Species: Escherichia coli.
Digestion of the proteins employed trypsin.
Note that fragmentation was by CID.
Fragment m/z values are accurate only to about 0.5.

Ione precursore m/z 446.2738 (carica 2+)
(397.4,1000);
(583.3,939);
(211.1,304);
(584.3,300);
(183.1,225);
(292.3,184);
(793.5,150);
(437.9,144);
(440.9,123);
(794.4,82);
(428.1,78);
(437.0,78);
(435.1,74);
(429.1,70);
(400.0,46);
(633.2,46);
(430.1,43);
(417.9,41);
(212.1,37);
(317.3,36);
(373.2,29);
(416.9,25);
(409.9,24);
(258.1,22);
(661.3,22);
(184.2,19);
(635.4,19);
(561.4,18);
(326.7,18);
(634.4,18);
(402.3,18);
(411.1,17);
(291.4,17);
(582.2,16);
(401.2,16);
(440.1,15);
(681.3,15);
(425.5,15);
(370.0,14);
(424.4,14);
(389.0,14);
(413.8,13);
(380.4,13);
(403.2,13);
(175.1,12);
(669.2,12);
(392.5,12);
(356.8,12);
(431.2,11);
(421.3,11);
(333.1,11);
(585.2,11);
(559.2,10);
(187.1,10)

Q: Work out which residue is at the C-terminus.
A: K (lysine).

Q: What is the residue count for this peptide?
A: 8 residues in total.

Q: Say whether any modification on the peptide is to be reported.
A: None.

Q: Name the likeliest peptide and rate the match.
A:
1) PLNHLVAK 85%

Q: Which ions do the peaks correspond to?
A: 397.4 is y7^2+, 211.1 is b2, 183.1 is a2, 317.3 is y3

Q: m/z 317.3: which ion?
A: m/z 317.3 is identified as y3, representing the last 3 residues (VAK), charge 1+.

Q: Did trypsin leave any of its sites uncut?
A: No.

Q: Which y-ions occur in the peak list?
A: y3 and y7.

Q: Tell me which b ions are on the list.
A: b2.